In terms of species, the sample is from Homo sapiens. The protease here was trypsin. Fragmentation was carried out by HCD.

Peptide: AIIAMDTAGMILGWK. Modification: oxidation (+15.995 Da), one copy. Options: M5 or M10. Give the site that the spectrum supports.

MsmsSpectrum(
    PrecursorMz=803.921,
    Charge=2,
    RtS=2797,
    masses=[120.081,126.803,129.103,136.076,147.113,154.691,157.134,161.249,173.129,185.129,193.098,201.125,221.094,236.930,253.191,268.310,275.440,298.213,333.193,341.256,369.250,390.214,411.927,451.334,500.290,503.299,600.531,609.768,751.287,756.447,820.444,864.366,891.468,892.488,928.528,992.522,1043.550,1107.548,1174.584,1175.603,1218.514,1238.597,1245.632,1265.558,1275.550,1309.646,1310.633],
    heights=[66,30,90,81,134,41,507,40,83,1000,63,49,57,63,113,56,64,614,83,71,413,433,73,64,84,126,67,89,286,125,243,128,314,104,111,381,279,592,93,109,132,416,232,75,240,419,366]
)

The modification resides on M10; written in full, AIIAMDTAGM[Oxidation]ILGWK. The evidence from y8 at 891.468, y9 at 992.522 and y10 at 1107.548 fits M10 and not M5.

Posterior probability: 99%
Fragment annotation: 129.10 is y1-H2O, 147.11 is y1, 157.13 is a2, 185.13 is b2, 298.21 is b3, 333.19 is y2, 341.26 is a4, 369.25 is b4, 390.21 is y3, 500.29 is b5, 503.30 is y4, 756.45 is y7-CH4SO, 820.44 is y7, 891.47 is y8, 928.53 is y9-CH4SO, 992.52 is y9, 1043.55 is y10-CH4SO, 1107.55 is y10, 1238.60 is y11, 1245.63 is y12-CH4SO, 1309.65 is y12